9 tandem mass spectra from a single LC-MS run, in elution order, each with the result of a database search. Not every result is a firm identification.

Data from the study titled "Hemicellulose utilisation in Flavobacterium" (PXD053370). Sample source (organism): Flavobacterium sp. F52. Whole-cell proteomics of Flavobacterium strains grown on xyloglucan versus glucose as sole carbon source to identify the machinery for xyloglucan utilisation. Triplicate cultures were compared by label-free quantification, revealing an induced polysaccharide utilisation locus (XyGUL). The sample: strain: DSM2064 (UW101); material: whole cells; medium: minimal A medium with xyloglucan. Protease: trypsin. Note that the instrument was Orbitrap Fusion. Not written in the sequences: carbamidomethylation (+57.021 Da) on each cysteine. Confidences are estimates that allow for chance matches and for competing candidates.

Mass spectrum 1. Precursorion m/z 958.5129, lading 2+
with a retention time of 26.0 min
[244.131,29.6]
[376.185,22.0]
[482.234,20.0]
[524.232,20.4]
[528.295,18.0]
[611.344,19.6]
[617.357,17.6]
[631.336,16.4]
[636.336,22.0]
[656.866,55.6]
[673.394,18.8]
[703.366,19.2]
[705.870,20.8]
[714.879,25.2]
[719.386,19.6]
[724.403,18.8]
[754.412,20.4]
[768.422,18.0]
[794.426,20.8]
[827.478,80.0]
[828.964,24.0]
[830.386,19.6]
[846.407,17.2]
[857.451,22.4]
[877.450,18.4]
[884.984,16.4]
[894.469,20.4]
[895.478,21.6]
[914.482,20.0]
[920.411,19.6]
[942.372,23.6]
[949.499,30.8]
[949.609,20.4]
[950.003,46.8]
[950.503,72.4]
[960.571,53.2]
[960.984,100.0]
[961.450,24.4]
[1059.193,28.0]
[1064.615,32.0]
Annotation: 617.357 = y6, 656.866 = y12++, 884.984 = y16++, 376.185 = b3 +FDI, 768.422 = y8-NH3, 705.870 = y13-NH3++, 949.499 = parent-H2O++, 950.003 = parent-NH3++, 950.503 = parent-NH3++ 13C
Peptide candidates:
* FDILDKNERPAATLQGK	fairly high, 90%
PTMs: none | Elemental formula: C84H138N24O27 | Precursor mass error: -2.6 ppm | Intensity explained: 26% | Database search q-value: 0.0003 | Order not shown by the fragments: D2-I3, L4-D5, K6-A11, A12-K17

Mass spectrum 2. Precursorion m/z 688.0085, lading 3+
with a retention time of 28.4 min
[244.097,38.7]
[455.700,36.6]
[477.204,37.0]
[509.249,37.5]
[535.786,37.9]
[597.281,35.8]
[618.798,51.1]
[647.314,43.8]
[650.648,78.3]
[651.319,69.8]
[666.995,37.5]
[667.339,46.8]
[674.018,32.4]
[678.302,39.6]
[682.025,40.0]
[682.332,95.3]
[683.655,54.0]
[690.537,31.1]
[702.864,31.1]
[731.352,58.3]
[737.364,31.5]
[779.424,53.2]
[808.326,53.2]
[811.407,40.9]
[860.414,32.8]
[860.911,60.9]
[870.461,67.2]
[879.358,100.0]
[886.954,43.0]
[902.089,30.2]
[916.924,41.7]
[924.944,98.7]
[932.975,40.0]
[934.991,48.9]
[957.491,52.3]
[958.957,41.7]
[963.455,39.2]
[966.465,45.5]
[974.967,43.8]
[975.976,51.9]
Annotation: 808.326 = y6, 879.358 = y7 +A, 731.352 = y12++, 974.967 = y16++, 957.491 = b8, 535.786 = b9++ +I, 966.465 = y16-NH3++, 811.407 = b7-H2O, 682.332 = parent-NH3+++
Peptide candidates:
* LTEEKIDQIIADCRDDK	fairly high, 90%
PTMs: only the fixed ones | Elemental formula: C85H144N24O33S | Precursor mass error: -0.6 ppm | Intensity explained: 27% | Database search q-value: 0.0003 | Order not shown by the fragments: T2-K5, I6-Q8, D12-K17

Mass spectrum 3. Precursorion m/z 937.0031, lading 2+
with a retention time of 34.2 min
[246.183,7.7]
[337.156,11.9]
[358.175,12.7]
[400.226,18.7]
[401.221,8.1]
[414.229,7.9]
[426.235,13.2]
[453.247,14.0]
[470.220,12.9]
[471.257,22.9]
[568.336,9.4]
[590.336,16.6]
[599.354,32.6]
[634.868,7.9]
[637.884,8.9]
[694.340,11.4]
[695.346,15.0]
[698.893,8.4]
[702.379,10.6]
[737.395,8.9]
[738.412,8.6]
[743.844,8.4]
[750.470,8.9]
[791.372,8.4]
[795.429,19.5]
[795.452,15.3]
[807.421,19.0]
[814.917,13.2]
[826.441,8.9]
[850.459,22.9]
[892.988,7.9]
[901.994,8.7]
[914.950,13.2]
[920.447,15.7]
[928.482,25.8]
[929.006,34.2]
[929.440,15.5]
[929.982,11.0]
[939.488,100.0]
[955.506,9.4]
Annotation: 246.183 = y2 +VK, 694.340 = y6, 807.421 = y7 +I, 737.395 = y13++, 400.226 = b4, 471.257 = b5 +A, 599.354 = b6 +K, 590.336 = b11++, 892.988 = y16-NH3++, 453.247 = b5-H2O, 928.482 = parent-NH3++
Peptide candidates:
* ATINAKPQLEIFADDVK	fairly high, 90%
PTMs: none | Elemental formula: C84H137N21O27 | Precursor mass error: -4.1 ppm | Intensity explained: 29% | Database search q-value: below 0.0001 | Order not shown by the fragments: A1-N4, P7-E10, F12-D15, V16-K17

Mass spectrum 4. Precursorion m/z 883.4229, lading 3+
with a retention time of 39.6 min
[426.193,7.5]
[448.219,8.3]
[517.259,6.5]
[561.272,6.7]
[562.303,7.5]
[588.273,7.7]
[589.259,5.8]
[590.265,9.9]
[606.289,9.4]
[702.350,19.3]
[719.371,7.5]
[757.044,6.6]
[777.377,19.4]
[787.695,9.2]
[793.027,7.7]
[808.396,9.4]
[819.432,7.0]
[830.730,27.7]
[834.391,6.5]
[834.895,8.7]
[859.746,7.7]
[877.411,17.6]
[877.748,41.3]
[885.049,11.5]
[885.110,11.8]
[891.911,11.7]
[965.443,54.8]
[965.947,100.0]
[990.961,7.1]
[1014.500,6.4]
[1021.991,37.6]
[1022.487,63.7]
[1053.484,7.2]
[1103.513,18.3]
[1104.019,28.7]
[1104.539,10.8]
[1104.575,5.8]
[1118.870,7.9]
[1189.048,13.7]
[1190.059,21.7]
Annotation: 777.377 = y14++, 834.391 = y15++ +N, 891.911 = y16++ +D, 965.443 = y17++ +F, 1021.991 = y18++ +I, 1103.513 = y19++ +Y, 1189.048 = y21++ +GN, 830.730 = y22+++ +L, 859.746 = y23+++ +S, 606.289 = b6, 719.371 = b7 +I, 561.272 = y10-H2O++, 426.193 = b5-NH3, 588.273 = b6-H2O, 589.259 = b6-NH3, 702.350 = b7-NH3, 877.411 = parent-H2O+++, 877.748 = parent-NH3+++, 448.219 = internal-LGNY, 834.895 = y15++ 13C, 965.947 = y17++ 13C, 1022.487 = y18++ 13C, 1104.019 = y19++ 13C
Peptide candidates:
* ASLGNYIFDNVNSNMGYSDAALRR	fairly high, 90%
PTMs: none | Elemental formula: C113H174N34O38S | Precursor mass error: +0.7 ppm | Intensity explained: 77% | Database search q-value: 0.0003 | Order not shown by the fragments: G4-N5, V11-R24

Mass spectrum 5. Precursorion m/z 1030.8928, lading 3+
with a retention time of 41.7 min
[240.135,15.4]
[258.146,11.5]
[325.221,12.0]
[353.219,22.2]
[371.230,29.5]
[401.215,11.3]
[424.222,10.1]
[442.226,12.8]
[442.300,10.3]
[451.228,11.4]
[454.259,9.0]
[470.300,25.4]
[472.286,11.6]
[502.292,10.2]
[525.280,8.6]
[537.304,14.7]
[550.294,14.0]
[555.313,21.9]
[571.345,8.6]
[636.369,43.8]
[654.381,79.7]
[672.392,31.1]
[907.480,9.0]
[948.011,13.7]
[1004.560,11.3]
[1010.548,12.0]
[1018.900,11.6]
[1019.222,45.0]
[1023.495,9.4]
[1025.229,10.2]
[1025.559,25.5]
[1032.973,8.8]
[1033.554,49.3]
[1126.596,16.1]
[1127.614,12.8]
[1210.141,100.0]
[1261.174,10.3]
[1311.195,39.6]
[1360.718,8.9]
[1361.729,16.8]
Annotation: 401.215 = y3 +PER, 948.011 = y19++, 1004.560 = y20++ +I, 1210.141 = y24++, 1311.195 = y26++ +TT, 1360.718 = y27++ +V, 258.146 = b3 +VAS, 371.230 = b4 +I, 470.300 = b5 +V, 571.345 = b6 +T, 672.392 = b7 +T, 240.135 = b3-H2O, 353.219 = b4-H2O, 654.381 = b7-H2O, 442.300 = a5, 1025.229 = parent-NH3+++, 525.280 = internal-PAWGI, 1025.559 = parent-NH3+++ 13C
Peptide candidates:
* VASIVTTPAWGIGNAAGILTGQNLGAQKPER	fairly high, 90%
PTMs: none | Elemental formula: C136H224N40O42 | Precursor mass error: -1.8 ppm | Intensity explained: 55% | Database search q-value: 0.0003 | Order not shown by the fragments: V1-S3, P8-G11, G13-K28, P29-R31

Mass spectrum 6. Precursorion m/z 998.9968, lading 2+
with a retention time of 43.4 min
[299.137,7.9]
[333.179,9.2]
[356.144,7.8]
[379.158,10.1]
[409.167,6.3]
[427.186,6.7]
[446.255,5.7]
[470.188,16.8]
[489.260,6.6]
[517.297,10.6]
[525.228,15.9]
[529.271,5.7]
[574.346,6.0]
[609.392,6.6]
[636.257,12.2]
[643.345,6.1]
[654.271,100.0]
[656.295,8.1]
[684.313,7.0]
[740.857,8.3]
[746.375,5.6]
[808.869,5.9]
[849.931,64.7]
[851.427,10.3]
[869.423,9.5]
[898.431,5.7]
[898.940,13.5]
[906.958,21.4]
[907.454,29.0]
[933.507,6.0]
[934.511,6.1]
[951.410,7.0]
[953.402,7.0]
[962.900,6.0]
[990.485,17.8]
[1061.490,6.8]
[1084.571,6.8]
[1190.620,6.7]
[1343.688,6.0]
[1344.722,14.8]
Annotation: 333.179 = y3 +ADK, 446.255 = y4 +L, 517.297 = y5 +A, 933.507 = y9, 849.931 = y16++, 906.958 = y17++ +N, 299.137 = b3 +SPN, 525.228 = b5 +PE, 654.271 = b6 +E, 951.410 = b9 +PEA, 898.431 = y17-NH3++, 379.158 = b4-NH3, 636.257 = b6-H2O, 990.485 = parent-NH3++, 356.144 = internal-PEE, 470.188 = internal-NPEE, 907.454 = y17++ 13C, 934.511 = y9 13C
Peptide candidates:
* SPNPEEPEALTMALALADK	high, 99%
PTMs: none | Elemental formula: C86H141N21O31S | Precursor mass error: -1.6 ppm | Intensity explained: 68% | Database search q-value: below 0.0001 | Order not shown by the fragments: S1-P2, P4-E5, P7-A9, T11-L14, A17-K19

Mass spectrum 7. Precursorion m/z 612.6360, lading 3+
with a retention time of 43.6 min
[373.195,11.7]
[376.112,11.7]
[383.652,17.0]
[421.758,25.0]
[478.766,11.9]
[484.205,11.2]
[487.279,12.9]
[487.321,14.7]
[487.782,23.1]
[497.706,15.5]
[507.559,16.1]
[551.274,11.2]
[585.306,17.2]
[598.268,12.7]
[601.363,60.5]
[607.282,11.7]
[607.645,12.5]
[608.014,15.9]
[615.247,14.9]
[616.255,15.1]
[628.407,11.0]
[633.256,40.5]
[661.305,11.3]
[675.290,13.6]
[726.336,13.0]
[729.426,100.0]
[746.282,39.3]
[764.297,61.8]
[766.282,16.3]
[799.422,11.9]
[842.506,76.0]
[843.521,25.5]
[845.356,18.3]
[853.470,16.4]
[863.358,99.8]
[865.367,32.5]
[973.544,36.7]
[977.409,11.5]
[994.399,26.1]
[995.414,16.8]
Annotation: 487.321 = y4, 601.363 = y5 +N, 729.426 = y6 +Q, 842.506 = y7 +L, 421.758 = y7++, 973.544 = y8 +M, 487.279 = y8++, 633.256 = b5, 764.297 = b6 +M, 863.358 = b7 +V, 994.399 = b8 +M, 497.706 = b8++, 675.290 = b11++ +LQN, 478.766 = y8-NH3++, 484.205 = b4-H2O, 615.247 = b5-H2O, 746.282 = b6-H2O, 845.356 = b7-H2O
Peptide candidates:
* EKDEMMVMLQNLINK	high, 99%
PTMs: none | Elemental formula: C77H134N20O25S3 | Precursor mass error: -7.0 ppm | Intensity explained: 66% | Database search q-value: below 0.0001 | Order not shown by the fragments: E1-M5, L12-K15

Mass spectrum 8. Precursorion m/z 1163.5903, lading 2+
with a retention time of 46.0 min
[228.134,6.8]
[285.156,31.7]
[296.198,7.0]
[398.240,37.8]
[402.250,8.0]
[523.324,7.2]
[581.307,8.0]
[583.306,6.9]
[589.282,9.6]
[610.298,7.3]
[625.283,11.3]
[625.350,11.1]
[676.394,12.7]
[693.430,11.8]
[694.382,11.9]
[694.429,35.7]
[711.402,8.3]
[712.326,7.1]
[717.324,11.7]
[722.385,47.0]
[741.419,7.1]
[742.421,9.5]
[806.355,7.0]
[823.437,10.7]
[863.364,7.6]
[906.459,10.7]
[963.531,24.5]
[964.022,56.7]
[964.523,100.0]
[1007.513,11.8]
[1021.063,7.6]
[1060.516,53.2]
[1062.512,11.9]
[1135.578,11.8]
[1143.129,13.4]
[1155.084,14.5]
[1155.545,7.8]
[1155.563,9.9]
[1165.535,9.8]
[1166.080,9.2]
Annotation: 717.324 = y5, 1060.516 = y8 +PVF, 722.385 = b6, 823.437 = b7 +T, 906.459 = b8-H2O, 1007.513 = b9-H2O, 1135.578 = b10-H2O, 1155.084 = parent-NH3++
Peptide candidates:
* VFAQYLTTTQIPVFEYMFK	low, 60%

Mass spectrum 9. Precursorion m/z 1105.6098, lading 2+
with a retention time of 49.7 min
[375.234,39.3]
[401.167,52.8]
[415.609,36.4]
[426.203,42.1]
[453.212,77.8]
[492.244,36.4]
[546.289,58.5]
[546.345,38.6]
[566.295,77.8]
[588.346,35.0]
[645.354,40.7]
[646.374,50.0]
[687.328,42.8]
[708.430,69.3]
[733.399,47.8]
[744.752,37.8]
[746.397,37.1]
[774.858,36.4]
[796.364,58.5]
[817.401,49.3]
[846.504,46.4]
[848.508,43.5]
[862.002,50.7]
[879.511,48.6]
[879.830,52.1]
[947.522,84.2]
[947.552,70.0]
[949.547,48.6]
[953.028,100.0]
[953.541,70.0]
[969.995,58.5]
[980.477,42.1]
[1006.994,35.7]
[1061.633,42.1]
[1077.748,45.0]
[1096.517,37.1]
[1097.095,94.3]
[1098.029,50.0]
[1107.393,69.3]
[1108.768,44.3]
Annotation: 375.234 = y3 +SIR, 846.504 = y8, 947.552 = y9 +T, 708.430 = y13++, 879.511 = y16++ +IND, 453.212 = b4, 566.295 = b5 +I, 1097.095 = parent-NH3++
Peptide candidates:
* GTFFINDKLNITLSTLGSIR	fairly high, 90%
PTMs: none | Elemental formula: C100H164N26O30 | Precursor mass error: -2.5 ppm | Intensity explained: 25% | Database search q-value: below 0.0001 | Order not shown by the fragments: G1-F4, N6-D7, K8-I11, L13-G17, S18-R20